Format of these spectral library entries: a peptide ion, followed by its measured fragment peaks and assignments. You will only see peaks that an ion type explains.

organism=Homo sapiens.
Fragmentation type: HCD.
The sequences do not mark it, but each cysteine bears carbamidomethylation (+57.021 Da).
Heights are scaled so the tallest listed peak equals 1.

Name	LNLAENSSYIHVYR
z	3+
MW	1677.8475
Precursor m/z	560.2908
mass|I(rel)|label
185.128|0.05|LA internal
200.140|0.11|a2+
211.108|0.12|b2-NH3+
228.135|0.74|b2+
338.183|0.11|y2+
341.218|0.18|b3+
395.229|0.06|b4-NH3+
437.252|0.11|y3+
512.766|0.08|y8++
554.289|0.07|p-H2O+++
554.614|0.10|p-NH3+++
569.786|0.30|y9++
574.311|0.26|y4+
625.302|0.28|y10-H2O++
634.308|0.67|y10++
669.826|1.00|y11++
687.394|0.12|y5+
717.854|0.08|y12-NH3++
726.369|0.74|y12++
774.873|0.08|y13-NH3++
783.389|0.21|y13++
850.457|0.10|y6+
937.492|0.11|y7+
1024.523|0.10|y8+
1138.557|0.09|y9+
ID confidence: confident, 99%

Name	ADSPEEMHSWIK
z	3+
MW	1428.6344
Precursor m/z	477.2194
mass|I(rel)|label
110.072|0.21|Imm-H
129.103|0.33|y1-H2O+
130.087|0.39|y1-NH3+
147.113|0.54|y1+
157.097|0.25|SP-CO internal
159.077|0.57|a2+
159.092|0.19|Imm-W
175.071|0.11|DS-CO internal
185.092|0.16|SP internal
187.072|0.75|b2+
199.108|0.24|PE-CO internal
203.067|0.09|DS internal
227.103|0.31|PE internal
260.198|0.19|y2+
274.119|0.10|SW internal
356.145|0.33|PEE internal
386.186|0.30|y9+++
446.277|0.19|y3+
521.245|0.23|y8-H2O++
530.253|0.12|y8++
533.310|0.45|y4+
578.777|1.00|y9++
613.289|0.10|y10-H2O++
622.293|0.37|y10++
624.244|0.09|PEEMH internal
670.367|0.37|y5+
670.802|0.14|y11-H2O++
801.412|0.30|y6+
897.352|0.10|b8+
930.454|0.43|y7+
1059.497|0.32|y8+
ID confidence: confident, 99%

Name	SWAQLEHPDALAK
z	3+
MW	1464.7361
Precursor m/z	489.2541
mass|I(rel)|label
110.072|0.12|Imm-H
129.103|0.25|y1-H2O+
130.087|0.15|y1-NH3+
147.113|0.18|y1+
159.092|0.12|Imm-W
200.104|0.46|AQ internal
218.151|0.17|y2+
246.124|1.00|a2+
274.120|0.53|b2+
313.187|0.12|AQL internal
376.210|0.06|y7++
402.273|0.12|y4+
477.244|0.26|LEHP internal
497.275|0.29|y9++
552.299|0.12|y10-H2O++
552.793|0.25|y10-NH3++
596.822|0.84|y11++
614.353|0.58|y6+
751.418|0.25|y7+
880.459|0.21|y8+
993.536|0.33|y9+
ID confidence: confident, 99%

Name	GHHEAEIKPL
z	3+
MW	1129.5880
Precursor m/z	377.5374
mass|I(rel)|label
102.055|0.34|Imm-E
110.071|0.13|Imm-H
166.577|0.07|b3++
173.092|0.06|EA-CO internal
195.088|0.16|b2+
201.087|0.08|EA internal
229.155|1.00|y2+
231.098|0.27|b4++
242.186|0.10|IK internal
249.098|0.05|HE-H2O internal
266.617|0.46|b5++
267.109|0.08|HE internal
314.136|0.36|b3-H2O+
331.138|0.18|b6++
332.147|0.28|b3+
357.249|0.23|y3+
358.529|0.09|y9+++
371.533|0.25|p-H2O+++
461.189|0.27|b4+
470.334|0.10|y4+
532.226|0.17|b5+
581.366|0.08|y5-H2O+
599.376|0.09|y5+
643.258|0.06|b6-H2O+
661.269|0.26|b6+
756.343|0.06|b7-H2O+
774.354|0.11|b7+
ID confidence: confident, 99%

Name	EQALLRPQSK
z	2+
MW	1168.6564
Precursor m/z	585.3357
mass|I(rel)|label
129.103|0.11|y1-H2O+
147.112|0.09|y1+
234.145|0.12|y2+
240.098|0.68|b2-H2O+
241.080|0.13|b2-NH3+
258.109|0.39|b2+
311.135|0.57|b3-H2O+
329.144|0.10|b3+
396.220|0.13|b7-NH3++
456.778|0.11|y8++
459.257|0.21|y4+
512.300|0.15|y9-NH3++
576.333|0.84|p-H2O++
615.353|0.46|y5+
693.406|0.12|b6-H2O+
728.446|0.64|y6+
841.531|0.63|y7+
912.564|1.00|y8+
ID confidence: confident, 99%